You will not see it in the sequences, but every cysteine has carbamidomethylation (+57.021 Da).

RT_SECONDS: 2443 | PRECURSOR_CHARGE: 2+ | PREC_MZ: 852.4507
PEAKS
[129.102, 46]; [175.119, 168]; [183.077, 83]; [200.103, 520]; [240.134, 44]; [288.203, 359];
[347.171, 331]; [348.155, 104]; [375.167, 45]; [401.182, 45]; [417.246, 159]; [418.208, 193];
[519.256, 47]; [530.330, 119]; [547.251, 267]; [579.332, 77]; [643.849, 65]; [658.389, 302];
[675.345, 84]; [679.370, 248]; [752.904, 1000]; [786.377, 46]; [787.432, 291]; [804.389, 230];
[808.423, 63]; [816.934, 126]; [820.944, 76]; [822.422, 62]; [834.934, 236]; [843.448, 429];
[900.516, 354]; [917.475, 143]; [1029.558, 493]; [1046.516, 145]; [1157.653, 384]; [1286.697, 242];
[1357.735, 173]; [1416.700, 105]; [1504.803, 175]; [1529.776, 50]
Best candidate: AQFAEKELEQLELR
Match confidence: 0.99
Theoretical neutral mass: 1702.8890 Da
Share of listed intensity explained: 94%
Cleavages seen: 13 of 13
Order not fixed by the main ion series: none
Fragment ions: 752.904 -> y12^2 | 200.103 -> b2 | 1029.558 -> y8 | 843.448 -> parent-H2O^2 | 1157.653 -> y9 | 288.203 -> y2 | 900.516 -> y7 | 347.171 -> b3 | 658.389 -> y5 | 787.432 -> y6 | 547.251 -> b5 | 679.370 -> y11^2 | 1286.697 -> y10 | 804.389 -> b7 | 418.208 -> b4 | 1504.803 -> y12 | 1357.735 -> y11 | 175.119 -> y1 | 417.246 -> y3 | 1046.516 -> b9 | 917.475 -> b8 | 816.934 -> y13^2 | 530.330 -> y4 | 1416.700 -> b12 | 348.155 -> int(FAE) | 675.345 -> b6 | 183.077 -> b2-NH3 | 579.332 -> y9^2 | 643.849 -> y10^2 | 808.423 -> y13-NH3^2 | 1529.776 -> b13 | 519.256 -> a5 | 786.377 -> b7-H2O | 401.182 -> b4-NH3

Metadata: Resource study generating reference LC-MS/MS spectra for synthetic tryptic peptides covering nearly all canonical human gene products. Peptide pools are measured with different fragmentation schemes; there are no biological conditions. Sample details: run type: standard. Fragment ions were generated by HCD. Material: synthetic peptides.